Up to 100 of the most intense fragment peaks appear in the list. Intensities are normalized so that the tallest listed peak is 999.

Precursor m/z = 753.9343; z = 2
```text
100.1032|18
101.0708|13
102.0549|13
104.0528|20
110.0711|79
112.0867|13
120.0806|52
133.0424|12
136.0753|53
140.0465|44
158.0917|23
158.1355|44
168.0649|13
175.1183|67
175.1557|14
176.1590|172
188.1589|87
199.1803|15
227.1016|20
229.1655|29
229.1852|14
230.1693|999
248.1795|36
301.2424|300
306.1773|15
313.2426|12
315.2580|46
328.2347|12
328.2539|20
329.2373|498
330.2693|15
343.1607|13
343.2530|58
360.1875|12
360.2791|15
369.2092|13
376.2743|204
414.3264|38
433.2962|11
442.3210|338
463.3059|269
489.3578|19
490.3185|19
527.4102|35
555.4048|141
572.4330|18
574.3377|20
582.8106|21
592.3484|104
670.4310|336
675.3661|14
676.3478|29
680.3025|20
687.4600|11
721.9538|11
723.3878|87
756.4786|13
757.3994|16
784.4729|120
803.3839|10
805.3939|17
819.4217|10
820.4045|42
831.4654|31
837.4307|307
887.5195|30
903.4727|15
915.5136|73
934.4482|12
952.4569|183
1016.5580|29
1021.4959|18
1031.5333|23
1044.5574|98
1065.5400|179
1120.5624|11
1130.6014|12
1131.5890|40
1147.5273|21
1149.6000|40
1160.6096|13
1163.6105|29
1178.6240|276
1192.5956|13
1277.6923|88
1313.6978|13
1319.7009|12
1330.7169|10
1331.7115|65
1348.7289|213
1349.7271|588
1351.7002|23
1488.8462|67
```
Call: [TMT6plex]-VLLDNMESK[TMT6plex]
Probability: 0.99
Mods: a TMT 6/10/11-plex tag on the N-terminus and a TMT 6/10/11-plex tag on K9
Formula: C60[13C]8H117N13[15N]2O20S
Monoisotopic mass: 1505.8529 Da
Precursor mass error: +0.8 ppm
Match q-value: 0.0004
From protein: Ubiquitin carboxyl-terminal hydrolase 7 (NEMVEDRAFT_v1g172482, A7SNG8)
Neutral mass: 1505.854 Da
Order not fixed by the main ion series: none
Marked peaks: 102.0549 [E immonium], 104.0528 [M immonium], 230.1693 [intact tag], 301.2424 [a(1)], 329.2373 [b(1)], 343.1607 [internal-LDN], 376.2743 [y(1)], 414.3264 [a(2)], 442.3210 [b(2)], 463.3059 [y(2)], 527.4102 [a(3)], 555.4048 [b(3)], 574.3377 [y(3)-H2O], 592.3484 [y(3)], 670.4310 [b(4)], 723.3878 [y(4)], 756.4786 [a(5)], 784.4729 [b(5)], 819.4217 [y(5)-H2O], 820.4045 [y(5)-NH3], 837.4307 [y(5)], 887.5195 [a(6)], 915.5136 [b(6)], 934.4482 [y(6)-H2O], 952.4569 [y(6)], 1016.5580 [a(7)], 1044.5574 [b(7)], 1065.5400 [y(7)], 1131.5890 [b(8)], 1160.6096 [y(8)-H2O], 1178.6240 [y(8)]

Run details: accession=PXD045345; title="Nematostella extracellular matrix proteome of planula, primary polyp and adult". The sample is from Nematostella vectensis. Sample conditions: material: decellularized mesoglea (extracellular matrix). Protein cleavage by trypsin. Acquisition was done on Q Exactive.